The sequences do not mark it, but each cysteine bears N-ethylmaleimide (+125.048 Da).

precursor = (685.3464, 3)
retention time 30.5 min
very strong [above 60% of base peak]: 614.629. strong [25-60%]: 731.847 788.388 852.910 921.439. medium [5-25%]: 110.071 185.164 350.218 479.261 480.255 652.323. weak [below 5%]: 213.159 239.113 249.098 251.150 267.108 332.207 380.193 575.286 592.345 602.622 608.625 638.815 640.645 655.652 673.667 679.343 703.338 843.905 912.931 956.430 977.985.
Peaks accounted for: 614.629 (y16^3) | 852.910 (y15^2) | 788.388 (y14^2) | 921.439 (y16^2) | 731.847 (y13^2) | 652.323 (y17^3) | 350.218 (b3) | 110.071 (imm(H)) | 479.261 (b4) | 480.255 (y8^2) | 185.164 (a2) | 267.108 (internal HE) | 679.343 (precursor-18^3) | 638.815 (y11^2) | 843.905 (y15-18^2) | 592.345 (b5) | 703.338 (y12^2) | 380.193 (internal LHE) | 251.150 (internal LH) | 213.159 (b2) | 575.286 (y5) | 239.113 (internal HE-28) | 977.985 (y17^2) | 332.207 (b3-18) | 249.098 (internal HE-18) | 912.931 (y16-17^2)
Proposed peptides:
- VLHELGETTDREVASNQR (very strong)
Mods: none
Chemical formula: C84H140N28O32
Explained intensity: 97%
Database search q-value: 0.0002

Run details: The study's record names Yarrowia lipolytica and Rhodotorula toruloides. Protein digestion was performed with trypsin. Fragmentation was done with HCD.